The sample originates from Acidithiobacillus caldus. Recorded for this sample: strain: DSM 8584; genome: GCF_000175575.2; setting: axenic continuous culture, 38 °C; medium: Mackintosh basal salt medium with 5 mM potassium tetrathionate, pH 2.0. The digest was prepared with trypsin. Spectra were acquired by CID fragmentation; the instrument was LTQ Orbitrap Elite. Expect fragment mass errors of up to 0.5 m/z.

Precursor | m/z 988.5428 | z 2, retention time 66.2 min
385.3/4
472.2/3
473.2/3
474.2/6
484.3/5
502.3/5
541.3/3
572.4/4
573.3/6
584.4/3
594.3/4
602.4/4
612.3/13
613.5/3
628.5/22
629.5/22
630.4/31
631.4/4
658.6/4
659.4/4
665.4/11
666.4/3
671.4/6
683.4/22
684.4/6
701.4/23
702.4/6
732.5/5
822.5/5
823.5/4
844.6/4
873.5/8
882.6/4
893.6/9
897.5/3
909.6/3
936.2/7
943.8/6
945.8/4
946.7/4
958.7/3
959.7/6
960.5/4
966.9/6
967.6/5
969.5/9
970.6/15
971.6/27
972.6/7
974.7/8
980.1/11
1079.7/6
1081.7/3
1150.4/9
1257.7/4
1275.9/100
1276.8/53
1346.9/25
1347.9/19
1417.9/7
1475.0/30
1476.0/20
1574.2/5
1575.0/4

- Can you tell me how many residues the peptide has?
  Length: 21 residues.

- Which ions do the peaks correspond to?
  659.4 y7 | 822.5 y8 | 893.6 y9 | 1079.7 y11 | 1275.9 y13 | 1346.9 y14 | 1417.9 y15 | 1475.0 y16 | 1574.2 y17 | 873.5 y19^2 | 502.3 b5 | 630.4 b7 | 701.4 b8 | 897.5 b10 | 974.7 y10-H2O | 629.5 y13-H2O^2 | 385.3 b4-H2O | 484.3 b5-H2O | 541.3 b6-H2O | 612.3 b7-H2O | 683.4 b8-H2O | 967.6 b11-NH3 | 602.4 a7 | 613.5 b7-H2O iso1 | 631.4 b7 iso1 | 702.4 b8 iso1 | 1276.8 y13 iso1 | 1347.9 y14 iso1 | 1476.0 y16 iso1 | 1575.0 y17 iso1

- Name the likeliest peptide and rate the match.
  TETAVGAAPVSVAYAAVSLAK
Match confidence: 0.99

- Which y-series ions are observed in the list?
  y7, y8, y9, y11, y13, y14, y15, y16, y17 and y19.

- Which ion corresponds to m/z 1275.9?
  m/z 1275.9 = y13; the last 13 residues (PVSVAYAAVSLAK), charge 1+.

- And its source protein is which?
  Glutamyl-tRNA reductase (hemA, A0A1E7YXI5), residues 134 to 154.

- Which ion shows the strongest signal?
  The ion y13 accounts for m/z 1275.9: the last 13 residues (PVSVAYAAVSLAK), charge 1+.